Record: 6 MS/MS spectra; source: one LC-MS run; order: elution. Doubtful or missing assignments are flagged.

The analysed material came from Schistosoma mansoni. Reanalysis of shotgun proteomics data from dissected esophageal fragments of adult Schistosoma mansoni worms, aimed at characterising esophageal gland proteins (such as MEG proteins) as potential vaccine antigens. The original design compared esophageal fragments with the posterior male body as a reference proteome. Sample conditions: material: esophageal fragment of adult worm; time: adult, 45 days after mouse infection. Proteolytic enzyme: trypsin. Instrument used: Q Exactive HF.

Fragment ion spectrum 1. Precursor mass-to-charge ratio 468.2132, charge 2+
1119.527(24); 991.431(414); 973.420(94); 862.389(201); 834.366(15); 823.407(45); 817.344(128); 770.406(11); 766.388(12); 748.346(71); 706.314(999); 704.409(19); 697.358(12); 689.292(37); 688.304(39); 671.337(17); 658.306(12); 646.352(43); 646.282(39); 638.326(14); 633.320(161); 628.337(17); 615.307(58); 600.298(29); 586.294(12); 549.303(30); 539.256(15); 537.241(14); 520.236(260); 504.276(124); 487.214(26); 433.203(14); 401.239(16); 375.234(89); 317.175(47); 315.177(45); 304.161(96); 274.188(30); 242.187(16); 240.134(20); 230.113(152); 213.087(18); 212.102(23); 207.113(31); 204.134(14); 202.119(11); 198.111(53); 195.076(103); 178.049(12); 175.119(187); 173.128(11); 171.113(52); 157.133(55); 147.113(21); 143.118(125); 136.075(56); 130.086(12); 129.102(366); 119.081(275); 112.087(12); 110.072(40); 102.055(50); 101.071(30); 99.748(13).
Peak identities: 706.314 y5, 520.236 y4, 175.119 y1, 230.113 b2, 817.344 y6-17, 304.161 y2, 102.055 imm. E, 688.304 y5-18, 689.292 y5-17, 101.071 imm. Q, 212.102 b2-18, 213.087 b2-17, 834.366 y6, 433.203 y3, 112.087 imm. R-17, 202.119 a2
Peptide matches:
1. TQWSEER	0.99
Likely co-fragmented peptide: VAIKENDEETVR (3+), giving 171.113 b2, 274.188 y2, 375.234 y3, 504.276 y4, 633.320 y5, 748.346 y6, 770.406 b7, 862.389 y7, 991.431 y8, 1119.527 y9

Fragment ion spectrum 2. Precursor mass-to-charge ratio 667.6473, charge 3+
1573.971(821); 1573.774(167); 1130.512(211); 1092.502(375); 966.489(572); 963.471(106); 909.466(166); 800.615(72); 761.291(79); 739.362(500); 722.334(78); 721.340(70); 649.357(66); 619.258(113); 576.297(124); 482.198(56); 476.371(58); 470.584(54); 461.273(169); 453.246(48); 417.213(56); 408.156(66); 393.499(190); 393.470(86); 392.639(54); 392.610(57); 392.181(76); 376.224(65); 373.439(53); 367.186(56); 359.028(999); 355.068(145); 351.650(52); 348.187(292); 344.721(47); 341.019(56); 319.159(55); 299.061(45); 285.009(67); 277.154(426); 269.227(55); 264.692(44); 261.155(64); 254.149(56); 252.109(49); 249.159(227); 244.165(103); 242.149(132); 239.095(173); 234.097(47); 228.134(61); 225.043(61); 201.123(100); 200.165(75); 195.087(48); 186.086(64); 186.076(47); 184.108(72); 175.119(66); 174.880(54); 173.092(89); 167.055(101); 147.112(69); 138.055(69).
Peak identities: 966.489 y9, 739.362 y6, 348.187 y3, 461.273 y4, 909.466 y8, 576.297 y5, 619.258 b6, 722.334 y6-17, 392.181 int IYD, 147.112 y1, 261.155 y2, 228.134 int GGI, 482.198 b5, 351.650 b7-18^2
Peptide matches:
1. GTHGEHTESVGGIYDLSNK	0.99

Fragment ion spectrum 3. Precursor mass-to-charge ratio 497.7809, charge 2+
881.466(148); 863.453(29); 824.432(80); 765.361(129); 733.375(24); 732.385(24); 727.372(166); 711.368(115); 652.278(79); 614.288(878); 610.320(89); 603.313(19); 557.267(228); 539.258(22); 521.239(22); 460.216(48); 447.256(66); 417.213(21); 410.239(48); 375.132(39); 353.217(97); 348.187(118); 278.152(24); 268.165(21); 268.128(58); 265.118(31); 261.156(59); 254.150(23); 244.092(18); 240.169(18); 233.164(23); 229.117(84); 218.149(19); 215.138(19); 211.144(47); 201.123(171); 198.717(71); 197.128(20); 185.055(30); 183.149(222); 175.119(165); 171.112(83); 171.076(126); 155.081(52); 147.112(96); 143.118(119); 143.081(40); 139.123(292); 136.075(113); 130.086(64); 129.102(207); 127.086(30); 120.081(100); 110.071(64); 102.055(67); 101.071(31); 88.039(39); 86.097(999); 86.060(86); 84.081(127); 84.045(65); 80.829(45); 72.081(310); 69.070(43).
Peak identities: 86.097 imm. L/I, 72.081 imm. V, 129.102 y1-18, 881.466 y8, 84.081 imm. K-17, 143.118 a2, 348.187 y3, 711.368 y6, 136.075 imm. Y, 147.112 y1, 610.320 y5, 171.112 b2, 447.256 y4, 130.086 y1-17, 261.156 y2, 863.453 y8-18
Peptide matches:
1. IGLTYVSNK	0.99

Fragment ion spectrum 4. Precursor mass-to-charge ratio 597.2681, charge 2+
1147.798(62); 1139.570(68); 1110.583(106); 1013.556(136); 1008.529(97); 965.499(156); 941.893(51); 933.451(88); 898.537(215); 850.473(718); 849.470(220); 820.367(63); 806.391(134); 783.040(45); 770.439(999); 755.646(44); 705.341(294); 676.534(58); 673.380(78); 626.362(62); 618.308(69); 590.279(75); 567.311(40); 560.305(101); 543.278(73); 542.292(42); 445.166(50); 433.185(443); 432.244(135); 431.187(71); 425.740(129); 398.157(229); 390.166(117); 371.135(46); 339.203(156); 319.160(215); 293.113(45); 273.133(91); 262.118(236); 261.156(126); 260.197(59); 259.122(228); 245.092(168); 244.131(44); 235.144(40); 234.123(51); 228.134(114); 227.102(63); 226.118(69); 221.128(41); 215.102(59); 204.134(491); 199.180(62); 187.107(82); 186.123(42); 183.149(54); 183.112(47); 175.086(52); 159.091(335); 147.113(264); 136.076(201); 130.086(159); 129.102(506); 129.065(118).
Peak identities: 129.102 y1-18, 705.341 y6, 147.113 y1, 130.086 y1-17, 806.391 y7, 261.156 y2, 618.308 y5, 244.131 y2-17
Peptide matches:
1. (-17.03)-QEFTSEDINK	0.90
Likely co-fragmented peptide: FNWSQNDKPIQIDGK (3+), giving 204.134 y2, 262.118 b2, 319.160 y3, 432.244 y4, 560.305 y5, 770.439 y7, 898.537 y8, 1013.556 y9

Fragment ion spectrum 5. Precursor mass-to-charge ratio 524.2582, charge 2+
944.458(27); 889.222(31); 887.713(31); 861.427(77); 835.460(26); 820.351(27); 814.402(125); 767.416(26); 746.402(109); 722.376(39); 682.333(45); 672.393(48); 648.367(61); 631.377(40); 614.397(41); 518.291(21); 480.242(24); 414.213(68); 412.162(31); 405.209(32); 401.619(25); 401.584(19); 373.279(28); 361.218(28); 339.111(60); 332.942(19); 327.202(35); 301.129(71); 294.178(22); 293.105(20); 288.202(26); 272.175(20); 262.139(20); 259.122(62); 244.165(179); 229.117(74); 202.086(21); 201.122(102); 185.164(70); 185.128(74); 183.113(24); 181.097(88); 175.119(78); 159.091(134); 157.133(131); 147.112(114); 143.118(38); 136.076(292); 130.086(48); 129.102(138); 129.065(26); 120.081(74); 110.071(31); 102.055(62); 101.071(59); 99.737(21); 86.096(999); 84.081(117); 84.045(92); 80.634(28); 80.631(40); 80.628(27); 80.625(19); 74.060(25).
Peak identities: 86.096 imm. L/I, 159.091 imm. W, 746.402 y6, 84.045 imm. E-18, 175.119 y1, 861.427 y7, 102.055 imm. E, 631.377 y5, 405.209 y3, 74.060 imm. T, 518.291 y4
Peptide matches:
1. WDDLITER	0.99

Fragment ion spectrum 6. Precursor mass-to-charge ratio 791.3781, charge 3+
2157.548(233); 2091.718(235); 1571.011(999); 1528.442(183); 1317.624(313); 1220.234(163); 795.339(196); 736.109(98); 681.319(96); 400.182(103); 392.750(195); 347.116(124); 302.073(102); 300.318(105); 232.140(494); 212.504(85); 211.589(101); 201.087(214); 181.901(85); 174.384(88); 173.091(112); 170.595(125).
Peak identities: 232.140 y2, 1317.624 b11, 201.087 b2, 795.339 y6, 173.091 a2
Peptide matches:
1. AEIEDIREVFDLFDFWDGR	0.60
2. none of these	0.40